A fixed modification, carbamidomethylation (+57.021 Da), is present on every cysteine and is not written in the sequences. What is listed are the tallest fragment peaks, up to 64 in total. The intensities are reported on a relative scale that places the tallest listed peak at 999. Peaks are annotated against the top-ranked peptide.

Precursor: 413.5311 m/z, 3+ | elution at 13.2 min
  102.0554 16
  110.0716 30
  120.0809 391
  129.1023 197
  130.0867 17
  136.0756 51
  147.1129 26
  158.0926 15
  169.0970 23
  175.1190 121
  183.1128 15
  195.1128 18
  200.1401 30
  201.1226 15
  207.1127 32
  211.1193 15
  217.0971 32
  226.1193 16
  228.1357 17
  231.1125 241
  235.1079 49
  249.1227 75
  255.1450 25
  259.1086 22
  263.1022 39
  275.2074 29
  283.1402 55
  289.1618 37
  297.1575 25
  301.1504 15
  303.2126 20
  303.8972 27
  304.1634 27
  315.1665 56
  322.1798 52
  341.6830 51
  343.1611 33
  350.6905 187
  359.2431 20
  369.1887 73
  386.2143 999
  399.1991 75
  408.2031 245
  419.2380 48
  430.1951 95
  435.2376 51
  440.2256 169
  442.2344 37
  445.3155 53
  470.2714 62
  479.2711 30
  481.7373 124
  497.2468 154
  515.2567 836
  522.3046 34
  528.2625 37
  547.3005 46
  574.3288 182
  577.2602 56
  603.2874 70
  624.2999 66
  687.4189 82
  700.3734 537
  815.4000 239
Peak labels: 175.12 [y1]; 289.16 [y2]; 386.21 [y3]; 515.26 [y4]; 322.18 [y5++]; 700.37 [y6]; 350.69 [y6++]; 815.40 [y7]; 408.20 [y7++]; 481.74 [y8++]; 158.09 [y1-NH3]; 369.19 [y3-NH3]; 497.25 [y4-H2O]; 341.68 [y6-H2O++]; 399.20 [y7-H2O++]; 259.11 [b2-H2O]; 102.06 [a1]; 249.12 [a2]; 235.11 [internal-FD-CO]; 263.10 [internal-FD]; 297.16 [internal-GKE-H2O]; 301.15 [internal-DGK]; 315.17 [internal-GKE]; 430.20 [internal-DGKE]; 120.08 [F immonium]
Likeliest peptide: EFFDGKEPNR 99%
Elemental formula: C55H79N15O18
Mass error: -1.0 ppm
Intensity explained: 69%
Cleavages seen: 8 of 9
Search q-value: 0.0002
Observed mass: 1237.571 Da

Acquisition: Organism(s): Polytomella sp. SAG 198.80. Sample details: strain: SAG 198.80; material: cells; medium: HBP medium with butyrate (1 gC/L); time: exponential growth phase. Peptides were generated by digestion with trypsin. The measurements were made on Q Exactive HF.